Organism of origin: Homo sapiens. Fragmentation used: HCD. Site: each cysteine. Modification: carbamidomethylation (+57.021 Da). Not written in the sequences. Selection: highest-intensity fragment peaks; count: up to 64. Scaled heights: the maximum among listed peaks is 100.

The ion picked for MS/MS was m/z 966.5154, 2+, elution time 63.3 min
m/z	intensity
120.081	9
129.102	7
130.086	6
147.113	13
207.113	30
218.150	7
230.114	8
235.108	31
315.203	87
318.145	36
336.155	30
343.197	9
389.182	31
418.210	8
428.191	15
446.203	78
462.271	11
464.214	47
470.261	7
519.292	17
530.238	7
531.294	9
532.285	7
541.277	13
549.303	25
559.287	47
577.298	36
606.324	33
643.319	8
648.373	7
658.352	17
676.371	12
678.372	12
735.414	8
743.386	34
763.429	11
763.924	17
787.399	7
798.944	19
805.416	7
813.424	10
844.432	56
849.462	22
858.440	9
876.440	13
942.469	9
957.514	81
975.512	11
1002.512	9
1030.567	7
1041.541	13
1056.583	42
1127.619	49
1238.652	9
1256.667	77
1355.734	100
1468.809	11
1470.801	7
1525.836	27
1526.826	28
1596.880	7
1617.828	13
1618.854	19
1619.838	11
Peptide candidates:
1. SFTAGIVEAVLTHSGFPAK (very strong, 99%)
Chemical formula: C89H138N22O26
Error: +0.5 ppm
Share of listed intensity explained: 86%
Taxon: Homo sapiens
Observed mass: 1931.016 Da
Ions assigned:
1355.734,y13
315.203,y3
957.514,y9
446.203,b5-H2O
1256.667,y12
844.432,y8
1127.619,y11
559.287,b6-H2O
464.214,b5
1056.583,y10
318.145,b3-H2O
577.298,b6
743.386,y7
606.324,y6
235.108,b2
389.182,b4-H2O
336.155,b3
207.113,a2
1525.836,y15
549.303,a6
849.462,y17^2
798.944,y16^2
519.292,y5
658.352,b7-H2O
876.440,b9
147.113,y1
1617.828,b16
678.372,y13^2
676.371,b7
462.271,y4
763.429,y15^2
1468.809,y14
975.512,b10
858.440,b9-H2O
1238.652,y12-H2O
120.081,imm. F
343.197,internal-TAGI
230.114,internal-TAG
1596.880,y16
218.150,y2
129.102,y1-H2O
805.416,b8
470.261,y9-H2O^2
787.399,b8-H2O
648.373,a7
130.086,y1-NH3